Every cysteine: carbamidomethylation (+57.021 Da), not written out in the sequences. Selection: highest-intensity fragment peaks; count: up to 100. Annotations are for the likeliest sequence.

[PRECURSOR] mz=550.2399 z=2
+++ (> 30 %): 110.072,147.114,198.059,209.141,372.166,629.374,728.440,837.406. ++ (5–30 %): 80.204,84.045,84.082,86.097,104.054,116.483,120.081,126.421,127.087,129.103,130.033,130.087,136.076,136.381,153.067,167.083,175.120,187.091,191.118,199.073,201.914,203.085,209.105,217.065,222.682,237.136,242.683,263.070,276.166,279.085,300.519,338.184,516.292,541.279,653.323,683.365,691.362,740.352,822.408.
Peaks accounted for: y1 = 175.120, y2 = 276.166, y5 = 653.323, y6 = 740.352, y7 = 837.406, b2 = 263.070, b2-CH4SO = 199.073, imm E-H2O = 84.045, imm M = 104.054, imm F = 120.081
Candidate peptides:
  M(+15.99)DPSTFETR (90%)
PTMs: oxidation on M1 | Formula: C45H70N12O18S | Monoisotopic mass: 1098.4652 Da | Precursor error: +0.1 ppm | Backbone bonds with an ion: 5 of 8 | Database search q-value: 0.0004 | Taxon: Sordaria macrospora | Observed mass: 1098.465 Da | Order not shown by the fragments: M1-D2, T5-E7

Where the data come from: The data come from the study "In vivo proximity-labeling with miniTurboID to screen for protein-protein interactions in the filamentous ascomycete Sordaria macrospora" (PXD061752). Derived from Sordaria macrospora. Experimental condition: material: mycelium, biotin affinity-enriched proteins; medium: Biomalt maize medium. The digesting enzyme was trypsin. Run on Q Exactive HF. The software merged each recognised isotope cluster into one peak at charge 1.